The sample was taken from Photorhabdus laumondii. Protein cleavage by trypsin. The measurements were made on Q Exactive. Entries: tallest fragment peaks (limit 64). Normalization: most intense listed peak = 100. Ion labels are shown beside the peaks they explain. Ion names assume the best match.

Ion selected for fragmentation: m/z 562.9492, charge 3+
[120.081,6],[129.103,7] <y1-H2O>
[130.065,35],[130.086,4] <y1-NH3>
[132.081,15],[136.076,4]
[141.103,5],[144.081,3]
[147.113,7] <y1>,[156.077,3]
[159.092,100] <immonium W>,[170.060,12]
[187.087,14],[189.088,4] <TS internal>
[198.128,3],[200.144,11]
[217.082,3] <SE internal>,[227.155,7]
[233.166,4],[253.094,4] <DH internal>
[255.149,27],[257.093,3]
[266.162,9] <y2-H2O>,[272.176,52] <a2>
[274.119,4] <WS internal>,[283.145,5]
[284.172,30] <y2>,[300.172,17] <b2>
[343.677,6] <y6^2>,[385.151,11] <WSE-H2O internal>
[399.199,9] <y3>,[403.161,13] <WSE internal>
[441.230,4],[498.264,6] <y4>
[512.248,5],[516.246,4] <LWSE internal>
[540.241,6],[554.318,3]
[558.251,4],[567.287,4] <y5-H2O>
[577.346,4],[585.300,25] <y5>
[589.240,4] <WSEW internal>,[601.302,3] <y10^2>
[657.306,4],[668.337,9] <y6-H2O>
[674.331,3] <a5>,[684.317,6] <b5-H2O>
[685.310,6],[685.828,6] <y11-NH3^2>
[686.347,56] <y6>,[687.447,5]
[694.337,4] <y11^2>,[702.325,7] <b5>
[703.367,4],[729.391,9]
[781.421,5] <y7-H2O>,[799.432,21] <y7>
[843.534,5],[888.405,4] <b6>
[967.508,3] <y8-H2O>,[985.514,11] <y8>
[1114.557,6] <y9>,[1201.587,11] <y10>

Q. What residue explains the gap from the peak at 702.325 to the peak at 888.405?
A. The peaks are 186.080 apart, matching tryptophan (W) with residue mass 186.079.

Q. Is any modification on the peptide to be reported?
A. No, nothing to report.

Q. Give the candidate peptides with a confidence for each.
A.
- WLWSEWLTSVDHK: confident, 99%

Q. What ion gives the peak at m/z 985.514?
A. The peak at m/z 985.514 is y8: the last 8 residues (WLTSVDHK), charge 1+.

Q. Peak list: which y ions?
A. y1, y2, y3, y4, y5, y6, y7, y8, y9, y10 and y11.

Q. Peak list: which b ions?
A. b2, b5 and b6.